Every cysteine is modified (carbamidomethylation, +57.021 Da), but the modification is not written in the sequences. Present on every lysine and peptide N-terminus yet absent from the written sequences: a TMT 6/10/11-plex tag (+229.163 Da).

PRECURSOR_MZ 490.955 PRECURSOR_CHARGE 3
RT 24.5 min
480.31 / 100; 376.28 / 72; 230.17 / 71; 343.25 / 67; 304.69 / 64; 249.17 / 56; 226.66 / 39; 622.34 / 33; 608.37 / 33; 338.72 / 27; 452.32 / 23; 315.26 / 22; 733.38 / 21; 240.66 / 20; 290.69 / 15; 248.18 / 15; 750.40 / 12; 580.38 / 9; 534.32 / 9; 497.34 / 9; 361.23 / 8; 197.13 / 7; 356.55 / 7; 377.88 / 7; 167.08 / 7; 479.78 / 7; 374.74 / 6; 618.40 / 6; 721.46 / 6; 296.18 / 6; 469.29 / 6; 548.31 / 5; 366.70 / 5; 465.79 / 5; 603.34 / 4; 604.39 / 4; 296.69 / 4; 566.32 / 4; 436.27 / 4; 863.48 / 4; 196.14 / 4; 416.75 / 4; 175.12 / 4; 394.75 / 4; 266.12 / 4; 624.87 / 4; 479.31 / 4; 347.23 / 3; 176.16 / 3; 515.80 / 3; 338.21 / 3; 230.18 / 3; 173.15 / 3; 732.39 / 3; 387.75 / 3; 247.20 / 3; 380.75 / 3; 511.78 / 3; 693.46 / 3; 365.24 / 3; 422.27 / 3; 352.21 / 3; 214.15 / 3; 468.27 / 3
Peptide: LHQLQMDK
Est. probability: 99%
Not ruled out: nothing close
Matched intensity: 65%; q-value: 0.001; Measured neutral mass: 1469.843 Da
Peak assignments:
480.31 / 100 "b2"; 376.28 / 72 "y1"; 230.17 / 71 "cleaved tag"; 343.25 / 67 "b1"; 304.69 / 64 "b3²⁺"; 249.17 / 56 "?"; 226.66 / 39 "?"; 622.34 / 33 "y3"; 608.37 / 33 "b3"; 338.72 / 27 "?"; 452.32 / 23 "a2"; 315.26 / 22 "a1"; 733.38 / 21 "y4-NH3"; 240.66 / 20 "b2²⁺"; 290.69 / 15 "?"; 248.18 / 15 "?"; 750.40 / 12 "y4"; 580.38 / 9 "a3"; 534.32 / 9 "?"; 497.34 / 9 "?"; 361.23 / 8 "b4²⁺"; 197.13 / 7 "?"; 356.55 / 7 "?"; 377.88 / 7 "?"; 167.08 / 7 "?"; 479.78 / 7 "?"; 374.74 / 6 "?"; 618.40 / 6 "?"; 721.46 / 6 "b4"; 296.18 / 6 "b3-NH3²⁺"; 469.29 / 6 "?"; 548.31 / 5 "?"; 366.70 / 5 "y4-H2O²⁺"; 465.79 / 5 "?"; 603.34 / 4 "?"; 604.39 / 4 "?"; 296.69 / 4 "?"; 566.32 / 4 "?"; 436.27 / 4 "?"; 863.48 / 4 "y5"; 196.14 / 4 "?"; 416.75 / 4 "b5-NH3²⁺"; 175.12 / 4 "?"; 394.75 / 4 "?"; 266.12 / 4 "internal HQ"; 624.87 / 4 "?"; 479.31 / 4 "?"; 347.23 / 3 "?"; 176.16 / 3 "?"; 515.80 / 3 "?"; 338.21 / 3 "?"; 230.18 / 3 "?"; 173.15 / 3 "?"; 732.39 / 3 "y4-H2O"; 387.75 / 3 "?"; 247.20 / 3 "?"; 380.75 / 3 "?"; 511.78 / 3 "?"; 693.46 / 3 "a4"; 365.24 / 3 "?"; 422.27 / 3 "?"; 352.21 / 3 "?"; 214.15 / 3 "?"; 468.27 / 3 "?"

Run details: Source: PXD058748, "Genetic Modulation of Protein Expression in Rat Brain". Organism(s): Rattus norvegicus. Recorded for this sample: material: whole brain. The proteins underwent trypsin digestion. Peptides were fragmented with HCD and the spectra were recorded on Orbitrap Fusion.